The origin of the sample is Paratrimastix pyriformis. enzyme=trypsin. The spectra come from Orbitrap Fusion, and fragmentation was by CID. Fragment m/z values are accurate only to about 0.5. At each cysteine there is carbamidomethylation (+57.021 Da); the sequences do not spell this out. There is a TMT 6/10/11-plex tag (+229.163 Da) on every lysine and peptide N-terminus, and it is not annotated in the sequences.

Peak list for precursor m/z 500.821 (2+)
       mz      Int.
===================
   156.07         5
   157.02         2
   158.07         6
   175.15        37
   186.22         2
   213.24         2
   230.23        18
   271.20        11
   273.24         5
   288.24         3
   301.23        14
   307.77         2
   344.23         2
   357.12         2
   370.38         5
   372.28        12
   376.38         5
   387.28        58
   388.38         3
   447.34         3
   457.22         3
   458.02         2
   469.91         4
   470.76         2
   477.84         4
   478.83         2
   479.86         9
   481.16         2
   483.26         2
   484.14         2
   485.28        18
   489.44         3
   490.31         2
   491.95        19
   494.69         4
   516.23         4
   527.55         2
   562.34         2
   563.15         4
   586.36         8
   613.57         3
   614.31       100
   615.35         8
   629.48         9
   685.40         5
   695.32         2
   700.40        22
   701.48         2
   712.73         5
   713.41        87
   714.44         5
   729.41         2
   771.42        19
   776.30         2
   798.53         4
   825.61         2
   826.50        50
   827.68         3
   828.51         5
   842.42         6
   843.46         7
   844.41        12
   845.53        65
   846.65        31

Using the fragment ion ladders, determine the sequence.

For precursor m/z 500.821 and charge 2+: neutral mass 999.627 Da.

Start at 19.018 (water plus a proton) and follow the y series from the C-terminus:
y1 175.15: +156.13 = R
y2 288.24: +113.09 = L/I
y3 387.28: +99.04 = V
y4 516.23: +128.95 = E
y5 629.48: +113.25 = L/I
y6 700.40: +70.92 = A
From: last y ion; to: whole peptide (MH+); difference: 300.23 = A with the terminal +229.16

Here is the b series, read from the N-terminus and starting from a proton (1.007):
b1 301.23: +300.22 = A with the terminal +229.16
b2 372.28: +71.05 = A
b3 485.28: +113.00 = L/I
b4 614.31: +129.03 = E
b5 713.41: +99.10 = V
b6 826.50: +113.09 = L/I
Last b ion to whole peptide (MH+, less water): 156.12 = R

The sequence assigned to this spectrum is AALEVLR, and its computed mass is 999.628 Da. The steps do not tell L from I, so the letters chosen there are not shown by the ladders.

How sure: 0.95
Peaks accounted for:
b4 614.31
b5 713.41
y3 387.28
b6 826.50
y1 175.15
y6 700.40
prec-18(2+) 491.95
b3 485.28
b1 301.23
b2 372.28
y2-17 271.20
y5 629.48
b4+i 615.35
a4 586.36
y1-17 158.07
a1 273.24
b5+i 714.44
a5 685.40
y4 516.23
a6 798.53
y3+i 388.38
y2 288.24
b6+i 827.68
a2 344.23
y6+i 701.48